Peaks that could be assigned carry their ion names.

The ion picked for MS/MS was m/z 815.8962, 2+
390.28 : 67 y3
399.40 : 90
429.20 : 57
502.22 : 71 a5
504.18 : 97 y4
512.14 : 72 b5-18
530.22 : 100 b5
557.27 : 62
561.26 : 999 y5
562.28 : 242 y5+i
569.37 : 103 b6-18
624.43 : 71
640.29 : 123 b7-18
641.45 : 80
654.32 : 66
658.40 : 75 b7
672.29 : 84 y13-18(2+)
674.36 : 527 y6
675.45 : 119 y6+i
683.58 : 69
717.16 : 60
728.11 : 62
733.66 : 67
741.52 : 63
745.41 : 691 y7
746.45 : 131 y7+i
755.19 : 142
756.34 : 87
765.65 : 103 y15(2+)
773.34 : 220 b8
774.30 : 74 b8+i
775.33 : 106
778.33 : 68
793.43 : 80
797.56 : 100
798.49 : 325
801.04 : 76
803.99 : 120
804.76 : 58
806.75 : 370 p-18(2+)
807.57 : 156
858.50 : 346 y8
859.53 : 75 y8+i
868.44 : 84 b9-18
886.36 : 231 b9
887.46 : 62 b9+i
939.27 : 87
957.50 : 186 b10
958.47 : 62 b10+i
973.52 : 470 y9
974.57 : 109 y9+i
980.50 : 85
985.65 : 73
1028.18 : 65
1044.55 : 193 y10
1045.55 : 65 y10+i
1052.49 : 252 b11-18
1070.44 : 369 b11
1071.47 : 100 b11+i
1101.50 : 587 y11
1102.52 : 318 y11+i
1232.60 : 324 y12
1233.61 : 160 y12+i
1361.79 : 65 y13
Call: TPAEMGADIAIGNSQR, secure
Elemental formula: C66H111N21O25S
Error: -0.1 ppm
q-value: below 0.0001

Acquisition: The study covers Bathymodiolus thermophilus and Bathymodiolus azoricus. Sample conditions: material: gill tissue. Proteins were digested with trypsin. Fragment tolerance: 0.5 m/z.